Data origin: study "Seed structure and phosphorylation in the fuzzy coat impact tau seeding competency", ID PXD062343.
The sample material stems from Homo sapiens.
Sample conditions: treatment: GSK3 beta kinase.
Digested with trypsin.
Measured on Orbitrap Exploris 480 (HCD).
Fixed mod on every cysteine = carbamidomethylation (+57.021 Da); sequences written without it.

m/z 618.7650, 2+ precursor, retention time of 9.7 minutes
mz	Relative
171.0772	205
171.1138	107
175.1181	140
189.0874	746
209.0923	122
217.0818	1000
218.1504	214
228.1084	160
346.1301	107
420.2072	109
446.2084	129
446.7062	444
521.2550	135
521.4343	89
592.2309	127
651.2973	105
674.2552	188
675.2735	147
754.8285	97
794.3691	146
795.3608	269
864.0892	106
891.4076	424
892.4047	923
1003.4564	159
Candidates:
1. SEEPGSETSDAK - 90%
Calculated monoisotopic mass: 1235.5154 Da; Precursor error: +0.1 ppm; Explained intensity: 45%; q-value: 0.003; Termini: one end was not made by the enzyme; Order not fixed by the main ion series: S1-E2, P4-E7, S9-D10, A11-K12
Annotated peaks:
217.0818  b2
189.0874  a2
891.4076  y9
218.1504  y2
521.2550  y5
446.2084  y9^2+
420.2072  y4
346.1301  b3